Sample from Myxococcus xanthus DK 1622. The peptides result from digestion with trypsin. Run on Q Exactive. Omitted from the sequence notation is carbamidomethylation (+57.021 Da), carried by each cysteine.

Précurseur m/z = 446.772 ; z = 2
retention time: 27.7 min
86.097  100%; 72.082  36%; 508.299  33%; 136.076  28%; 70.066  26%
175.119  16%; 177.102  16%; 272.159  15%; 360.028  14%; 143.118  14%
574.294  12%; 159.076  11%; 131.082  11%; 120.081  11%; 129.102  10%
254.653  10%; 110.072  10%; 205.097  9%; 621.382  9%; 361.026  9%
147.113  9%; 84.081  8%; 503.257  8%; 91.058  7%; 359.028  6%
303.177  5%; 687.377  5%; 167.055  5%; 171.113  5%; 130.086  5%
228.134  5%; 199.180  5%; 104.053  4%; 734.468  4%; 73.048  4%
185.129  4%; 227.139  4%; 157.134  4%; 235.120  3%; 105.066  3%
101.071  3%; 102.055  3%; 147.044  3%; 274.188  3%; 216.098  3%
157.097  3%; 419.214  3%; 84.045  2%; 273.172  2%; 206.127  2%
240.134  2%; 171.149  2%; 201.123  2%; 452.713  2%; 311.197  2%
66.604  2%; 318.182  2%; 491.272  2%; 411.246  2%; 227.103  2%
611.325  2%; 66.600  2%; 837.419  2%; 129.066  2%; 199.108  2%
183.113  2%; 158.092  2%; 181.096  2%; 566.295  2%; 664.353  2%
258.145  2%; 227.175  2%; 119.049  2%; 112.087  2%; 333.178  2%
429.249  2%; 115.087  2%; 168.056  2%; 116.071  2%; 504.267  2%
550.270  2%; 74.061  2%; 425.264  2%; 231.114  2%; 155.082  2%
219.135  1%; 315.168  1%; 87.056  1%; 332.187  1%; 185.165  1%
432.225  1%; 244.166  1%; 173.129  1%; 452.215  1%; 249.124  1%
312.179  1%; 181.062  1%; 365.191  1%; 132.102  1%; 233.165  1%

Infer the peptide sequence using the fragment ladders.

For the precursor at m/z 446.772 in charge state 2+, the neutral mass is 891.529 Da.

In the y series, reading runs from the C-terminus and begins at water plus a proton (19.018):
y1 175.119: +156.101 = R
y2 274.188: +99.069 = V
y3 411.246: +137.058 = H
y4 508.299: +97.053 = P
y5 621.382: +113.083 = L/I
y6 734.468: +113.086 = L/I
From the last y ion to the intact peptide (MH+): 158.07 = a mass that would fit A + S, or G + T

b series | from N-terminus | start H+ (1.007):
b2 159.076: +158.069 = a mass that would fit A + S, or G + T
b3 272.159: +113.083 = L/I

The steps fix {158.069}LLPHVR, where a mass stands for residues that they leave open. L = Leu or Ile.

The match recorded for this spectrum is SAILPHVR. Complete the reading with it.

158.069: SA, 158.069 by calculation
Total: 891.529 Da calculated, 891.529 Da from the precursor.

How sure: 99%
Labelled peaks:
- 175.119: y1
- 274.188: y2
- 411.246: y3
- 508.299: y4
- 254.653: y4 2+
- 621.382: y5
- 311.197: y5 2+
- 734.468: y6
- 159.076: b2
- 272.159: b3
- 158.092: y1-NH3
- 491.272: y4-NH3
- 131.082: a2
- 244.166: a3
- 157.134: internal AI-CO
- 185.129: internal AI
- 199.180: internal IL-CO
- 227.175: internal IL
- 235.120: internal PH
- 70.066: Imm-P
- 72.082: Imm-V
- 86.097: Imm-L/I
- 110.072: Imm-H
- 112.087: Imm-R-NH3
Looks chimeric with: GLSQDPEADLHR/3 at m/z 446.55, with b2 171.113, b3 258.145, y2 312.179, y3 425.264, y5 611.325, y7 837.419